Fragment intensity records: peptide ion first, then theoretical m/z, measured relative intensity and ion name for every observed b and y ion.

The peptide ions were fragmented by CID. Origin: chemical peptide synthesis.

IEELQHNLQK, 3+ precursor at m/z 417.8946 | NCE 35
147.113:1 y1
243.134:16 b2
320.182:2 y5^2
372.177:2 b3
375.693:3 b6^2
384.212:1 y6^2
388.255:1 y3
440.754:8 y7^2
502.298:3 y4
505.275:100 y8^2
553.285:1 b9^2
569.796:51 y9^2
639.357:3 y5

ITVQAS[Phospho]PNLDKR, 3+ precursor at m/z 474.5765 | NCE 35
152.111:1 y2^2
175.119:3 y1
215.139:10 b2
303.214:7 y2
371.714:7 y6^2
418.241:3 y3
442.266:100 b4
455.213:5 y7^2
490.732:2 y8^2
513.303:2 b5
554.761:2 y9^2
604.295:43 y10^2
645.368:2 y5
654.819:14 y11^2
777.354:3 b7

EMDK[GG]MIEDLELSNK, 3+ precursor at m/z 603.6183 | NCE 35
231.140:4 y4^2
261.156:51 y2
295.661:5 y5^2
348.188:66 y3
352.203:9 y6^2
375.151:14 b5^2
376.117:78 b3
409.716:13 y7^2
431.694:9 b6^2
461.272:75 y4
474.238:29 y8^2
496.215:13 b7^2
530.780:12 y9^2
553.728:25 b8^2
590.314:100 y5
596.300:7 y10^2
610.270:3 b9^2
618.255:11 b4
674.792:24 b10^2
703.398:33 y6
717.369:53 y11^2
731.334:79 b11^2
749.296:14 b5
774.850:50 b12^2
818.425:54 y7
831.871:65 b13^2
840.403:13 y13^2
862.380:16 b6
947.468:46 y8
991.422:6 b7
1060.552:8 y9
1106.449:2 b8

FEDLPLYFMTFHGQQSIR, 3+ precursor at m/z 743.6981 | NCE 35
277.118:6 b2
392.145:13 b3
505.229:6 b4
602.282:2 b5
676.332:4 y11^2
688.374:1 y6
757.864:3 y12^2
814.406:3 y13^2
862.932:100 y14^2
863.900:24 b14^2
919.475:9 y15^2
976.988:74 y16^2
1041.509:5 y17^2

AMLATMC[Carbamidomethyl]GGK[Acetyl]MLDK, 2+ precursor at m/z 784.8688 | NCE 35
262.140:12 y2
316.169:12 b3
375.224:19 y3
387.206:11 b4
488.254:14 b5
506.264:43 y4
532.240:1 b10^2
541.246:2 y9^2
591.769:5 y10^2
597.761:1 b11^2
619.294:18 b6
627.288:15 y11^2
654.303:4 b12^2
676.370:15 y5
683.830:47 y12^2
711.816:2 b13^2
733.391:20 y6
749.350:4 y13^2
790.413:17 y7
836.346:5 b8
893.368:4 b9
950.443:100 y8
1063.473:28 b10
1081.484:64 y9
1182.532:70 y10
1194.514:21 b11
1253.569:31 y11
1307.598:30 b12
1366.653:6 y12
1422.625:22 b13

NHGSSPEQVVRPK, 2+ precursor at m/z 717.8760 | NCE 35
244.166:2 y2
252.109:11 b2
290.627:2 b6^2
309.131:2 b3
396.163:3 b4
400.267:7 y3
483.195:5 b5
499.335:4 y4
592.325:7 y11^2
596.297:9 b11^2
598.404:5 y5
644.823:5 b12^2
660.855:17 y12^2
709.290:100 b7
726.462:3 y6
837.349:3 b8
936.417:3 b9
952.557:22 y8
1035.485:8 b10
1039.589:8 y9
1126.621:10 y10
1183.643:34 y11
1191.587:7 b11

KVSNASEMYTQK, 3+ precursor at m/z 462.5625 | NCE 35
147.113:5 y1
215.126:3 b4^2
228.171:4 b2
250.645:16 b5^2
270.145:17 y4^2
275.171:7 y2
294.161:45 b6^2
315.203:3 b3
335.665:55 y5^2
358.682:33 b7^2
376.219:47 y3
400.186:25 y6^2
424.203:49 b8^2
429.246:11 b4
443.702:43 y7^2
479.221:3 y8^2
500.283:62 b5
505.734:29 b9^2
536.242:3 y9^2
539.282:100 y4
556.258:8 b10^2
579.758:7 y10^2
587.315:47 b6
620.287:28 b11^2
629.293:7 y11^2
670.323:83 y5
716.357:62 b7
799.365:49 y6
847.398:9 b8
886.398:4 y7

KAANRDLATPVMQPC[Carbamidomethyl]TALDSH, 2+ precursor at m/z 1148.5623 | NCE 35
358.136:2 y3
471.220:4 y4
541.320:5 b5
542.257:4 y5
643.305:3 y6
656.347:21 b6
764.350:2 y14^2
769.432:9 b7
803.335:3 y7
840.469:23 b8
877.937:2 b16^2
900.388:78 y8
913.456:8 b17^2
941.516:34 b9
956.456:2 y17^2
969.998:11 b18^2
1013.478:9 y18^2
1027.511:100 b19^2
1038.569:3 b10
1048.996:10 y19^2
1071.028:47 b20^2
1084.515:22 y20^2
1137.637:14 b11
1159.487:9 y10
1258.555:2 y11
1268.678:37 b12
1355.608:66 y12
1396.737:88 b13
1456.656:18 y13
1493.789:4 b14
1527.693:8 y14
1640.777:16 y15
1754.868:2 b16
1755.804:3 y16
1825.905:6 b17
1938.989:6 b18

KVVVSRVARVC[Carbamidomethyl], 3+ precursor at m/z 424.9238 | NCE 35
327.239:1 b3
473.766:9 y8^2
523.300:55 y9^2
572.835:100 y10^2

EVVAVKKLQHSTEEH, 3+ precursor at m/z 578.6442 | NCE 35
229.118:9 b2
285.119:10 y2
328.187:4 b3
370.154:9 y6^2
399.224:7 b4
414.162:2 y3
434.287:1 b8^2
490.725:10 y8^2
498.292:6 b5
515.210:6 y4
554.773:18 y9^2
566.846:96 b10^2
602.242:15 y5
610.362:8 b11^2
618.820:23 y10^2
626.387:12 b6
660.885:7 b12^2
668.354:41 y11^2
703.873:43 y12^2
725.407:43 b13^2
739.301:13 y6
753.407:100 y13^2
754.482:21 b7
789.928:66 b14^2
802.941:2 y14^2
867.566:3 b8
980.443:3 y8
995.625:2 b9

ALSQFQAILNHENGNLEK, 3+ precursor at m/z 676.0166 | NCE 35
470.728:1 y8^2
527.749:3 y9^2
547.287:2 b5
584.291:8 y10^2
640.833:5 y11^2
740.381:17 y13^2
813.915:35 y14^2
859.467:1 b8
877.945:13 y15^2
921.461:100 y16^2